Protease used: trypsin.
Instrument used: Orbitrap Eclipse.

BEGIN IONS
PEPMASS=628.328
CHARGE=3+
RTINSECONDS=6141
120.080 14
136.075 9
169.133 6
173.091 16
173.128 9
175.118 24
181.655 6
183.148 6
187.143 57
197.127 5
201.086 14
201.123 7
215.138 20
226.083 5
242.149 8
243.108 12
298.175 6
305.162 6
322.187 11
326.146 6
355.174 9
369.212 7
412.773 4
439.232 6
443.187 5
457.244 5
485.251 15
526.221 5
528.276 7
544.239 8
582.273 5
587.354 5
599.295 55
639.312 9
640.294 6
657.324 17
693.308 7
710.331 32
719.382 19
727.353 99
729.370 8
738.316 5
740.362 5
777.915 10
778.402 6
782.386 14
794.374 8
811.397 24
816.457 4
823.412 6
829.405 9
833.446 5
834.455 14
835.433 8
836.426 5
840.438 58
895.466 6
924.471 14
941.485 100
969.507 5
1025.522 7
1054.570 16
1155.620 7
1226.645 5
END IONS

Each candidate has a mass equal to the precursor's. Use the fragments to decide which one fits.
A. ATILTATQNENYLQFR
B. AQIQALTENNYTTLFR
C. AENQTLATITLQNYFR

Answer: C (AENQTLATITLQNYFR). Matched b and y ions by option: 5 for A, 3 for B and 15 for C.

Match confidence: confident
Peak labels:
120.08,Imm-F
136.08,Imm-Y
173.09,a2
175.12,y1
187.14,internal TL-CO
197.13,internal TL-H2O
201.09,b2
215.14,internal TL
242.15,internal LQ
243.11,internal NQ
305.16,y2-NH3
322.19,y2
443.19,b4
457.24,internal NQTL
485.25,y3
526.22,b5-H2O
544.24,b5
582.27,y4-NH3
599.30,y4
639.31,b6-H2O
640.29,b6-NH3
657.32,b6
710.33,y5-NH3
727.35,y5
811.40,b8-H2O
823.41,y6-NH3
829.41,b8
833.45,y14-NH3++
840.44,y6
924.47,b9-H2O
941.49,y7
1025.52,b10-H2O
1054.57,y8
1155.62,y9
1226.65,y10